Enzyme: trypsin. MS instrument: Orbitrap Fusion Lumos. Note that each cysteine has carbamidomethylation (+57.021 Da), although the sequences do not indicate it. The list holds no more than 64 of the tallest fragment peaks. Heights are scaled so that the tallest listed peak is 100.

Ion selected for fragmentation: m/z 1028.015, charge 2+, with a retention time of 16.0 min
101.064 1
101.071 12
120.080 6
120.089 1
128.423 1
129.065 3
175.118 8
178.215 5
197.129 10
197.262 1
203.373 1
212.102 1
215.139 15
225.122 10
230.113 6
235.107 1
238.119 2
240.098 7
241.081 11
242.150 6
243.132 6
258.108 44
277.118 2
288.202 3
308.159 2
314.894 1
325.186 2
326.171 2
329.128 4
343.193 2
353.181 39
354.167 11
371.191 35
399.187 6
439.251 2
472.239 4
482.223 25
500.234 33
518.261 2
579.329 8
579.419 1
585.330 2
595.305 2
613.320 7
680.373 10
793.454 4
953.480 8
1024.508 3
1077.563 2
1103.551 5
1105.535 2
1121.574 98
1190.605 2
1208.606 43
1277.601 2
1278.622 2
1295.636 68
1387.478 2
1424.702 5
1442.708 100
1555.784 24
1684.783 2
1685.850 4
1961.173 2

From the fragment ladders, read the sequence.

Precursor: m/z 1028.015; charge: 2+; neutral mass: 2054.015 Da.

y series, C-terminal residue first, counted from water plus a proton (19.018):
y1 175.118: +156.100 = R
y2 288.202: +113.084 = L/I
y? 579.329: +291.127 = possibly Q + Y
y? 680.373: +101.044 = T
y? 793.454: +113.081 = L/I
y? 953.480: +160.026 = C(+57.02)
y? 1121.574: +168.094 = possibly A + P
y? 1208.606: +87.032 = S
y? 1295.636: +87.030 = S
y? 1442.708: +147.072 = F
y? 1555.784: +113.076 = L/I
Remaining mass between the last y ion and MH+: 499.24 = residues left unassigned

b series, N-terminal end first, starting from the mass of a proton (1.007):
b2 243.132: +242.125 = possibly E + L/I, or K + N
b3 371.191: +128.059 = Q
b4 500.234: +129.043 = E
b5 613.320: +113.086 = L/I

That gives <242.125>QELFSS<168.094>CLT<291.127>LR; these steps do not settle the rest. L is written for L/I.

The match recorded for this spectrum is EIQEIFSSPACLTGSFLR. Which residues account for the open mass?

242.125 = EI (calculated 242.127)
168.094 = PA (calculated 168.090)
291.127 = GSF (calculated 291.122)
Total: 2054.014 Da calculated, 2054.015 Da from the precursor.

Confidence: very high, 99%
Peak assignments: 175.118 = y(1); 288.202 = y(2); 579.329 = y(5); 680.373 = y(6); 793.454 = y(7); 953.480 = y(8); 1121.574 = y(10); 1208.606 = y(11); 1295.636 = y(12); 1442.708 = y(13); 1555.784 = y(14); 243.132 = b(2); 371.191 = b(3); 500.234 = b(4); 613.320 = b(5); 1190.605 = y(11)-H2O; 1278.622 = y(12)-NH3; 1424.702 = y(13)-H2O; 225.122 = b(2)-H2O; 353.181 = b(3)-H2O; 354.167 = b(3)-NH3; 482.223 = b(4)-H2O; 595.305 = b(5)-H2O; 215.139 = a(2); 343.193 = a(3); 472.239 = a(4); 230.113 = int. QE-CO; 235.107 = int. FS; 240.098 = int. QE-H2O; 242.150 = int. IQ; 258.108 = int. QE; 329.128 = int. PAC; 518.261 = int. QEIF; 101.071 = immonium Q; 120.080 = immonium F